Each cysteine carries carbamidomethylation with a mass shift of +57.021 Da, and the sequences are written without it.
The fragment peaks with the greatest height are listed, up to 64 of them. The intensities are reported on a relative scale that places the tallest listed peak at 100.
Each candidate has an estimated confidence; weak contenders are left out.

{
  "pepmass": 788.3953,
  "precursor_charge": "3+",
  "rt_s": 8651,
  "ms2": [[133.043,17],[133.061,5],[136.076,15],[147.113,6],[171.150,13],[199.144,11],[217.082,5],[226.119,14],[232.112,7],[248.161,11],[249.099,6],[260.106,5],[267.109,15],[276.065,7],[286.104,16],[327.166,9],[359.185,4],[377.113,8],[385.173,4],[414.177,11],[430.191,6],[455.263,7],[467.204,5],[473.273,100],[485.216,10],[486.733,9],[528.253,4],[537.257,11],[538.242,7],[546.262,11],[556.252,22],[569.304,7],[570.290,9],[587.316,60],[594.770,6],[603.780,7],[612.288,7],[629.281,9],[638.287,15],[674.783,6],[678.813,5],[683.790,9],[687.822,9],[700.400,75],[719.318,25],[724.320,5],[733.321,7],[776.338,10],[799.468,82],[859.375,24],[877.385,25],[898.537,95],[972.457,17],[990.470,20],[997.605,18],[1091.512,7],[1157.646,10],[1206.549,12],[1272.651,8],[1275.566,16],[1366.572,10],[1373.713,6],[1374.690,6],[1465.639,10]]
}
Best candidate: EHFAAYGTLTDCVVVLNPQTK
Posterior probability: 99%
PTMs: only the fixed ones | Elemental formula: C105H163N27O33S | Calculated mass: 2362.1627 Da | Precursor error: +0.6 ppm | Intensity explained: 89% | Backbone bonds with an ion: 18 of 20 | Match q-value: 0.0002 | Observed mass: 2362.164 Da
Peak annotations: 147.113 y1, 248.161 y2, 473.273 y4, 587.316 y5, 700.400 y6, 799.468 y7, 898.537 y8, 997.605 y9, 1157.646 y10, 1373.713 y12, 267.109 b2, 414.177 b3, 485.216 b4, 556.252 b5, 719.318 b6, 776.338 b7, 877.385 b8, 990.470 b9, 1091.512 b10, 546.262 b10 2+, 1206.549 b11, 603.780 b11 2+, 1366.572 b12, 683.790 b12 2+, 1465.639 b13, 733.321 b13 2+, 455.263 y4-H2O, 569.304 y5-H2O, 570.290 y5-NH3, 249.099 b2-H2O, 467.204 b4-H2O, 538.242 b5-H2O, 859.375 b8-H2O, 430.191 b8-H2O 2+, 972.457 b9-H2O, 486.733 b9-H2O 2+, 537.257 b10-H2O 2+, 594.770 b11-H2O 2+, 674.783 b12-H2O 2+, 724.320 b13-H2O 2+, 171.150 VV-CO internal, 199.144 VV internal, 217.082 TD internal, 226.119 PQ internal, 232.112 CV-CO internal, 260.106 CV internal, 276.065 DC internal, 327.166 PQT internal, 377.113 TDC internal, 133.043 imm C(cam), 136.076 imm Y

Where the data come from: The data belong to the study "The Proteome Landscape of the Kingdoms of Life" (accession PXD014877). The sample: organism: Gallus gallus; fraction: high-pH fraction 7. Proteolysis: trypsin. Fragmentation by HCD; spectra measured on Q Exactive.